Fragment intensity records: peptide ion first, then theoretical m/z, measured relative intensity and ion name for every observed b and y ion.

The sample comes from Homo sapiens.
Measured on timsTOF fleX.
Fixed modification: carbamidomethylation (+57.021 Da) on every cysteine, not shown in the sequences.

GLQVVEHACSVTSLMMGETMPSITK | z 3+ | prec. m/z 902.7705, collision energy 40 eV
[
641.32 42.85 = b12++
777.42 11.61 = y7
906.46 34.81 = y8
963.48 100.00 = y9
965.45 25.90 = b18++
994.48 27.69 = b9
1015.97 47.31 = b19++
1081.51 28.56 = b10
1094.52 31.25 = y10
1180.58 22.33 = b11
1268.60 19.64 = y23++
1281.63 60.69 = b12
]

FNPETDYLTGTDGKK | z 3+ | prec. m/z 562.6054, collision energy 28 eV
[
704.29 100.00 = b6
706.37 20.87 = y7
770.35 53.03 = b14++
819.46 39.14 = y8
867.35 38.26 = b7
980.44 42.60 = b8
982.52 34.79 = y9
1097.55 35.64 = y10
1198.59 8.70 = y11
]

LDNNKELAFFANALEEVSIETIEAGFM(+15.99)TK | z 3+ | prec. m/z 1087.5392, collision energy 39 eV
[
898.46 27.51 = b8
906.95 100.00 = y16++
910.45 41.28 = b16++
912.45 37.62 = y8
959.98 50.44 = b17++
1003.50 70.65 = b18++
1013.50 48.63 = y9
1045.53 46.78 = b9
1060.04 69.73 = b19++
1124.56 92.68 = b20++
1142.54 44.04 = y10
1175.08 26.61 = b21++
1342.66 50.44 = y12
]

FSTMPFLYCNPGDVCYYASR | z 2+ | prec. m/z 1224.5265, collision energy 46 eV
[
918.41 57.13 = y7
987.46 100.00 = b8
1033.44 30.96 = y8
1147.50 59.52 = b9
1187.52 97.61 = y10
]

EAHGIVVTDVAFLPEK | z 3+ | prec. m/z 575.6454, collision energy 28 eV
[
546.79 100.00 = b11++
704.40 21.57 = y6
807.44 100.00 = b8
918.49 60.79 = y8
922.46 66.65 = b9
1019.54 92.14 = y9
1021.53 66.65 = b10
1092.57 25.49 = b11
]

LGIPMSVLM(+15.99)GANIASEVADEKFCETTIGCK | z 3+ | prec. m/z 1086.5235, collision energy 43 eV
[
937.42 72.31 = y16++
958.51 72.31 = b9
1086.50 96.92 = y19++
1086.57 39.99 = b11
1150.53 100.00 = y21++
1224.05 73.83 = y22++
1225.59 87.70 = b23++
]

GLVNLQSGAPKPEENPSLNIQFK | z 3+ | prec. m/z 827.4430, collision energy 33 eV
[
856.45 64.45 = y15++
884.97 100.00 = y16++
928.48 90.77 = y17++
946.54 64.45 = y8
992.51 84.23 = y18++
1049.05 43.43 = y19++
1060.58 42.11 = y9
1065.61 13.16 = b11
1094.07 73.68 = b21++
1106.07 65.77 = y20++
1155.61 96.04 = y21++
]

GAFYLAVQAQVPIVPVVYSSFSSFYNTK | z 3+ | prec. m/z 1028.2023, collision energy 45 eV
[
846.40 17.74 = y7
850.45 43.55 = b8
862.93 37.08 = y15++
919.47 37.92 = y16++
921.48 38.72 = b9
968.00 100.00 = y17++
993.47 29.83 = y8
1017.53 8.06 = y18++
1049.54 41.94 = b10
1080.50 18.54 = y9
1081.56 23.39 = y19++
1148.61 23.39 = b11
1167.53 49.19 = y10
1330.59 8.06 = y11
]